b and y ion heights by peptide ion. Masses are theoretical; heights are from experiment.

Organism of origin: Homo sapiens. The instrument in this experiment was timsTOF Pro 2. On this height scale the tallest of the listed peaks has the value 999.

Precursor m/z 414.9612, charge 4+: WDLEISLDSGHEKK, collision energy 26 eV
275.2078, 527 (y2)
302.1135, 800 (b2)
400.6985, 890 (y7^2)
404.2504, 637 (y3)
415.1976, 739 (b3)
500.7565, 746 (y9^2)
541.3093, 246 (y4)
544.2402, 691 (b4)
598.3307, 438 (y5)
685.3628, 520 (y6)
800.3897, 999 (y7)

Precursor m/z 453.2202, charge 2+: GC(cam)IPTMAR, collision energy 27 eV
218.0594, 197 (b2)
246.1561, 169 (y2)
377.1966, 146 (y3)
478.2442, 217 (y4)
575.2970, 999 (y5)
688.3810, 261 (y6)

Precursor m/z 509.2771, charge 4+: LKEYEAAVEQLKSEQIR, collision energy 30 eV
371.2289, 183 (b3)
380.7192, 232 (y6^2)
416.2616, 472 (y3)
452.7424, 123 (b8^2)
501.2906, 358 (y8^2)
534.2922, 189 (b4)
545.3042, 120 (y4)
565.8118, 258 (y9^2)
615.3461, 553 (y10^2)
632.3362, 409 (y5)
650.8646, 183 (y11^2)
663.3348, 137 (b5)
734.3719, 195 (b6)
760.4312, 999 (y6)
805.4091, 177 (b7)
873.5153, 129 (y7)
904.4775, 166 (b8)
1001.5738, 206 (y8)
1130.6165, 52 (y9)
1300.7219, 66 (y11)

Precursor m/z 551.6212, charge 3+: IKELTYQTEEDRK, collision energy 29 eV
242.1863, 372 (b2)
303.2139, 325 (y2)
371.2289, 619 (b3)
389.1905, 604 (y6^2)
418.2408, 534 (y3)
484.3130, 380 (b4)
534.7515, 651 (y8^2)
547.2834, 488 (y4)
585.2753, 736 (y9^2)
585.3607, 410 (b5)
641.8173, 743 (y10^2)
676.3260, 604 (y5)
706.3386, 341 (y11^2)
748.4240, 341 (b6)
770.3861, 999 (y12^2)
777.3737, 573 (y6)
876.4825, 380 (b7)
905.4323, 333 (y7)
1068.4956, 434 (y8)
1169.5433, 596 (y9)
1282.6273, 186 (y10)

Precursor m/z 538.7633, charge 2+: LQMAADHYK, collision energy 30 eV
242.1499, 933 (b2)
310.1761, 473 (y2)
447.2350, 999 (y3)
562.2620, 230 (y4)
633.2991, 545 (y5)
704.3362, 401 (y6)
767.3505, 552 (b7)
835.3767, 434 (y7)
963.4353, 348 (y8)

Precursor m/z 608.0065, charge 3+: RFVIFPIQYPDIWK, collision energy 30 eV
202.1263, 572 (b3^2)
403.2452, 264 (b3)
446.2762, 302 (y3)
516.3293, 559 (b4)
561.3031, 239 (y4)
580.3110, 528 (y9^2)
658.3559, 741 (y5)
663.3977, 999 (b5)
821.4192, 339 (y6)
873.5345, 302 (b7)
949.4778, 377 (y7)
1001.5931, 283 (b8)
1062.5619, 402 (y8)
1159.6146, 126 (y9)

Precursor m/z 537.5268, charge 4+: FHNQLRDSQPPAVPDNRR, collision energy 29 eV
285.1346, 708 (b2)
329.1750, 427 (y5^2)
399.1775, 404 (b3)
414.2278, 123 (y7^2)
445.2630, 213 (y3)
456.2278, 522 (b7^2)
462.7541, 463 (y8^2)
511.2805, 300 (y9^2)
560.2899, 159 (y4)
563.7731, 999 (b9^2)
612.2994, 309 (b10^2)
618.8258, 322 (y11^2)
640.3202, 272 (b5)
657.3427, 527 (y5)
676.3393, 245 (y12^2)
696.3444, 200 (b12^2)
827.4482, 241 (y7)
924.5010, 241 (y8)
931.9826, 386 (y16^2)
1021.5538, 118 (y9)
1126.5388, 200 (b9)

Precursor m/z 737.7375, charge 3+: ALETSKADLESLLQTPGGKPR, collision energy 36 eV
272.1717, 143 (y2)
306.1848, 379 (y6^2)
314.1711, 344 (b3)
351.1951, 198 (b7^2)
356.7086, 248 (y7^2)
415.2187, 90 (b4)
420.7379, 64 (y8^2)
477.2800, 574 (y9^2)
502.2508, 227 (b5)
514.3096, 108 (y5)
529.7719, 396 (b10^2)
573.2878, 140 (b11^2)
611.3624, 999 (y6)
629.8299, 285 (b12^2)
630.3457, 137 (b6)
686.3719, 233 (b13^2)
701.3828, 35 (b7)
712.4100, 440 (y7)
791.4334, 178 (y15^2)
800.9250, 137 (b15^2)
816.4098, 70 (b8)
840.4686, 253 (y8)
849.4514, 285 (b16^2)
855.4809, 221 (y16^2)
898.9969, 227 (y17^2)
929.4938, 160 (b9)
949.5208, 117 (y18^2)
953.5527, 154 (y9)
1014.0420, 201 (y19^2)
1058.5364, 236 (b10)
1145.5685, 58 (b11)
1258.6525, 306 (b12)
1282.7114, 146 (y12)
1371.7366, 146 (b13)

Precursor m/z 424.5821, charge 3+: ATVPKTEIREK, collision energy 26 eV
273.1739, 292 (y4^2)
432.2565, 250 (y3)
452.2665, 445 (y7^2)
500.7929, 999 (y8^2)
545.3406, 515 (y4)
550.3271, 319 (y9^2)
600.8510, 160 (y10^2)
674.3832, 479 (y5)
775.4308, 800 (y6)
840.4825, 156 (b8)
903.5258, 734 (y7)
1000.5786, 409 (y8)

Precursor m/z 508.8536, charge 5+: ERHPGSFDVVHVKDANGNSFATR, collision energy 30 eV
276.1666, 341 (y2)
286.1510, 439 (b2)
347.2037, 999 (y3)
406.1959, 541 (b7^2)
423.2099, 595 (b3)
463.7094, 702 (b8^2)
494.2722, 463 (y4)
513.2436, 419 (b9^2)
562.7778, 239 (b10^2)
577.2841, 219 (b5)
581.3042, 804 (y5)
590.7889, 497 (y11^2)
631.3073, 88 (b11^2)
664.3162, 253 (b6)
680.8415, 180 (b12^2)
695.3471, 219 (y6)
752.3686, 424 (y7)
811.3846, 268 (b7)
837.9210, 370 (b15^2)
923.4532, 400 (b17^2)
926.4115, 214 (b8)
937.4486, 161 (y9)
1025.4800, 239 (b9)
1097.5249, 253 (b20^2)
1124.5483, 210 (b10)
1261.6073, 136 (b11)

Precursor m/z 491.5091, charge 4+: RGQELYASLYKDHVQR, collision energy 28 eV
292.6612, 401 (b5^2)
303.1775, 482 (y2)
342.1884, 264 (b3)
391.7170, 365 (y6^2)
402.2459, 330 (y3)
471.2310, 649 (b4)
473.2487, 527 (y7^2)
529.7907, 183 (y8^2)
539.3049, 396 (y4)
573.3067, 294 (y9^2)
584.3151, 999 (b5)
608.8253, 446 (y10^2)
654.3318, 431 (y5)
655.3486, 507 (b11^2)
690.3569, 482 (y11^2)
747.3784, 380 (b6)
782.4268, 340 (y6)
818.4155, 91 (b7)
905.4476, 350 (b8)
945.4901, 477 (y7)
1058.5741, 91 (y8)
1145.6062, 132 (y9)